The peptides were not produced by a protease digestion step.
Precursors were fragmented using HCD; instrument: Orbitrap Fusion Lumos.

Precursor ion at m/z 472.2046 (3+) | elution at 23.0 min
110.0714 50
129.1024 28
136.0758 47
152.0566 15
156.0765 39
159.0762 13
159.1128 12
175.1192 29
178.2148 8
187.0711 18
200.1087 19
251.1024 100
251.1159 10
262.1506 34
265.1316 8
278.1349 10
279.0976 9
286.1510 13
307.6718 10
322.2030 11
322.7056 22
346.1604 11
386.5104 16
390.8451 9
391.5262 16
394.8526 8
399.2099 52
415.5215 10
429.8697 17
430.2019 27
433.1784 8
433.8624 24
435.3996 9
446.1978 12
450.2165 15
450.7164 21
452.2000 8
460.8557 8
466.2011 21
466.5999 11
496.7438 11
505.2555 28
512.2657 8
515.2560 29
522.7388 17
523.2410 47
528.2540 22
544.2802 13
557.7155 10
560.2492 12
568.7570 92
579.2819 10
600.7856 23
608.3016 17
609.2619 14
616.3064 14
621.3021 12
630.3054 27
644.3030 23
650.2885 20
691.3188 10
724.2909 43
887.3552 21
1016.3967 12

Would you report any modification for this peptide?
No modification to report.

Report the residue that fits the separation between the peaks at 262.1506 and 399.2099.
Difference 137.0593, in line with histidine (H) (residue mass 137.0589).

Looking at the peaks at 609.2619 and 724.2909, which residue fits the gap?
Between the peaks lies a gap of 115.0290, matching aspartate (D), for which the residue mass is 115.0269.

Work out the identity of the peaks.
175.1192 y1, 262.1506 y2, 399.2099 y3, 200.1087 y3++, 528.2540 y4, 691.3188 y5, 346.1604 y5++, 568.7570 y9++, 650.2885 y10++, 433.8624 y10+++, 279.0976 b2, 609.2619 b5, 724.2909 b6, 887.3552 b7, 1016.3967 b8, 560.2492 y9-NH3++, 251.1024 a2, 466.2011 precursor-H2O+++, 446.1978 int. SRSD, 110.0714 imm(H), 136.0758 imm(Y)

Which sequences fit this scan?
DYSRSDYEHSR
Reliability: 0.99